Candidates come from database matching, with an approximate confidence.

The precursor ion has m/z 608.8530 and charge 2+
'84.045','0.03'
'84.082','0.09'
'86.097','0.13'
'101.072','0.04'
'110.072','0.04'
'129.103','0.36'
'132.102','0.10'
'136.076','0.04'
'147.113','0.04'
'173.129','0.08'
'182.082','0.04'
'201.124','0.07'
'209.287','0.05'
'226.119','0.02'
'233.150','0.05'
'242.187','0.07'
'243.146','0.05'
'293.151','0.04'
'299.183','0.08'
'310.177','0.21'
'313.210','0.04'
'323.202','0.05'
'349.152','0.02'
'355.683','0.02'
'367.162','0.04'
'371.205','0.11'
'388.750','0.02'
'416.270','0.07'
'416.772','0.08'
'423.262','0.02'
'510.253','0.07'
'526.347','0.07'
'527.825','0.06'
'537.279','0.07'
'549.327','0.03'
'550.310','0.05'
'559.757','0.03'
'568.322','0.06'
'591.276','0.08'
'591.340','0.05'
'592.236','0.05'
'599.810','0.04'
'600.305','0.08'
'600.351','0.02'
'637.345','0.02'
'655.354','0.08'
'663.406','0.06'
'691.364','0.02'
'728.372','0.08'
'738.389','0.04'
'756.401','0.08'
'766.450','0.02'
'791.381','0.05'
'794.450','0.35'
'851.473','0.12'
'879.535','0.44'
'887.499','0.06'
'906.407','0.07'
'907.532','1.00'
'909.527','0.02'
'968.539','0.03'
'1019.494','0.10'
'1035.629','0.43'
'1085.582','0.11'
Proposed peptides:
1) RQIKHMIKY - 99%
Chemical formula: C55H93N17O12S | Precursor mass error: +0.3 ppm | Precursor neutral mass: 1215.691 Da | Order not shown by the fragments: R1-K4
Peak assignments: Q-NH3 immonium = 84.045; K-NH3 immonium = 84.082; L/I immonium = 86.097; Q immonium = 101.072; H immonium = 110.072; Y immonium = 136.076; y1 = 182.082; int(IK) = 242.187; y2-NH3 = 293.151; y2 = 310.177; b5-H2O^2 = 323.202; y3 = 423.262; b4 = 526.347; y4-NH3 = 537.279; b5 = 663.406; y5 = 691.364; a6 = 766.450; b6 = 794.450; a7 = 879.535; b7 = 907.532; b8 = 1035.629

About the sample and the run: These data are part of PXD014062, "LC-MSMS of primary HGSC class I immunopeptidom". Species sampled: Homo sapiens. Tumor homogenized in CHAPS lysis buffer; MHC class I peptides immunoprecipitated with W6/32 antibody beads, dried; nano-LC C18 56-min gradient on Q Exactive HF, data-dependent top-20 MS/MS. The sample: material: ovarian tumor tissue; clinical group: high-grade serous ovarian carcinoma; extract: MHC class I immunoprecipitated peptides (W6/32). The peptides were measured without protease digestion. These spectra were measured on Q Exactive HF.